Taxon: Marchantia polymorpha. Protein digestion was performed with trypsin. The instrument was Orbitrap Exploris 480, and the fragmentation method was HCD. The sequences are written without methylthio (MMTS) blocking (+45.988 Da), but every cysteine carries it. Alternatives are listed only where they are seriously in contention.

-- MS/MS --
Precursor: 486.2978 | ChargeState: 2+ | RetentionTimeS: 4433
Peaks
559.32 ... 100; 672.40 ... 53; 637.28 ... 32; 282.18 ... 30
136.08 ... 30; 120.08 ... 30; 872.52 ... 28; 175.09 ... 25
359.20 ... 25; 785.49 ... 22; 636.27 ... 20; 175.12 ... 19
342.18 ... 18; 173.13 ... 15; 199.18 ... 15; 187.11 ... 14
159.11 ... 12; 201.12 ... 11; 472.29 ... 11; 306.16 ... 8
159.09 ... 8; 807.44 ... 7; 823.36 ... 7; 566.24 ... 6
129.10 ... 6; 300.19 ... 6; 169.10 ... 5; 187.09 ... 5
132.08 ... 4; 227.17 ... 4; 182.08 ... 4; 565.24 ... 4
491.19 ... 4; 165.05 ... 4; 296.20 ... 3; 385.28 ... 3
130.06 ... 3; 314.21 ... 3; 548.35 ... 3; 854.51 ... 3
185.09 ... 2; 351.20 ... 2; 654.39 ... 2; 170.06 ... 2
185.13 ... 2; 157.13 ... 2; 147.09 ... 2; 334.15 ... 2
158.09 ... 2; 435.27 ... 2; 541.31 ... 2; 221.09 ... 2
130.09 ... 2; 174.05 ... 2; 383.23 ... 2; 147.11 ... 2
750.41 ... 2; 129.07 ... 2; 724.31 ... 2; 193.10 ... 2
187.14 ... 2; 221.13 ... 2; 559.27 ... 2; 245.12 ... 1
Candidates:
1) VSLISIPSR	0.99
Share of listed intensity explained: 62%
Backbone bonds with an ion: 7 of 8
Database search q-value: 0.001
Protein match: Eukaryotic translation initiation factor 3 subunit B (AXG93_2646s1190, A0A176W7B0)
Protein positions: 412-420
Precursor neutral mass: 970.581 Da
Residues whose order the peaks leave open: P7-S8
Assignments: 158.09 (y(1)-NH3), 159.11 (a(2)), 169.10 (b(2)-H2O), 173.13 (SL-CO internal), 175.12 (y(1)), 185.09 (PS internal), 187.11 (b(2)), 199.18 (LI-CO internal), 201.12 (SL internal), 227.17 (LI internal), 245.12 (y(2)-NH3), 282.18 (b(3)-H2O), 296.20 (SLI-H2O internal), 300.19 (b(3)), 314.21 (SLI internal), 342.18 (y(3)-NH3), 359.20 (y(3)), 472.29 (y(4)), 541.31 (y(5)-H2O), 559.32 (y(5)), 654.39 (y(6)-H2O), 672.40 (y(6)), 785.49 (y(7)), 854.51 (y(8)-H2O), 872.52 (y(8))